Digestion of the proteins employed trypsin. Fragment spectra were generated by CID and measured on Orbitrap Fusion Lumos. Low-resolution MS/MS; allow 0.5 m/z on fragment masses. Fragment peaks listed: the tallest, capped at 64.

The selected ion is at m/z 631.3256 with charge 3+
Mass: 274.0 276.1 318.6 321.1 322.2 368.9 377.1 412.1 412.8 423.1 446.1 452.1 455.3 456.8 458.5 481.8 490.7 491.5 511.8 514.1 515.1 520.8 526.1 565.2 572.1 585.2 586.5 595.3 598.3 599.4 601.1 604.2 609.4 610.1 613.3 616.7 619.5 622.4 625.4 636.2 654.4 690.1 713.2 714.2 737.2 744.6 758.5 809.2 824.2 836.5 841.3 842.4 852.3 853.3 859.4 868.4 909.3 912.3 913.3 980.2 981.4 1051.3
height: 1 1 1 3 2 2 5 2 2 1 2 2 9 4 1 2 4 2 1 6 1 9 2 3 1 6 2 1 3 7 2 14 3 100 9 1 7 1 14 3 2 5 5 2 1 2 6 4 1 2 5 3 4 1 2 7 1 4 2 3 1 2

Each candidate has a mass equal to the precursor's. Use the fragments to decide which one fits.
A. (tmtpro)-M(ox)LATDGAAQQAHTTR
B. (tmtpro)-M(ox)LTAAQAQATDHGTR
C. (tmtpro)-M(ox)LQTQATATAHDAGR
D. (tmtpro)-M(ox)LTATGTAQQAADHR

A, i.e. (tmtpro)-M(ox)LATDGAAQQAHTTR.

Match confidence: firm
Peaks accounted for: precursor-H2O 3+ (625.4), y10 2+ (520.8), b6 2+ (455.3), y4 (514.1), y5 (585.2), y6 (713.2), y7 (841.3), y3 (377.1), b7 2+ (490.7), y8 2+ (456.8), b5 (852.3), y8 (912.3), b3 (636.2), b2 (565.2), y7 isotope (842.4), b7 (980.2), b14 2+ (859.4), b10 2+ (654.4), y6 isotope (714.2), y8 isotope (913.3), y4 isotope (515.1), b7 isotope (981.4), b5 isotope (853.3)